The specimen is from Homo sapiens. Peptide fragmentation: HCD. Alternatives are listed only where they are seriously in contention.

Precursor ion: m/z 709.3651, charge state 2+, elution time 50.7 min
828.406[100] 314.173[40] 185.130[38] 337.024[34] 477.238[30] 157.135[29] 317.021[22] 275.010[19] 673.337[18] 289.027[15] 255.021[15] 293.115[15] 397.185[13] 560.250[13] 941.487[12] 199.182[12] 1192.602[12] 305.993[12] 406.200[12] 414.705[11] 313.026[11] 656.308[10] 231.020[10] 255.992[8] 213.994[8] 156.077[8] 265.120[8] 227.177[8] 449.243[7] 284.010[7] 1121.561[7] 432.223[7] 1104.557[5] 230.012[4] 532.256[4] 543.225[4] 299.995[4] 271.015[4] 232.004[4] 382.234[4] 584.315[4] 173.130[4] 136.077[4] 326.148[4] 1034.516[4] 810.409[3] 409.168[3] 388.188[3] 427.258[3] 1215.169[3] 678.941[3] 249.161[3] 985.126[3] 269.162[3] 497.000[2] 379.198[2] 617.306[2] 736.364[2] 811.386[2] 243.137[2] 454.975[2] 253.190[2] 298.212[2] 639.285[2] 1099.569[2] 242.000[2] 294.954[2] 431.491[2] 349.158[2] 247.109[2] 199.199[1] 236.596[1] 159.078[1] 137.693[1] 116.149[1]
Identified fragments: 156.077: y1, 269.162: y2, 432.223: y3, 617.306: y5, 828.406: y7, 414.705: y7^2, 941.487: y8, 1104.557: y9, 185.130: b2, 314.173: b3, 477.238: b4, 157.135: a2, 449.243: a4, 243.137: internal LE, 265.120: internal EY-CO, 293.115: internal EY, 326.148: internal PNN, 388.188: internal LEY-H2O, 397.185: internal PNNA, 406.200: internal LEY, 560.250: internal PNNAY, 673.337: internal PNNAYL, 136.077: immonium Y
Best candidate: ALEYIPNNAYLH
Est. probability: 99%
Modifications: none
Formula: C66H96N16O19
Precursor error: +8.4 ppm
Species: Homo sapiens
Neutral mass: 1416.716 Da
Residues whose order the peaks leave open: A1-L2, P6-N7, N8-A9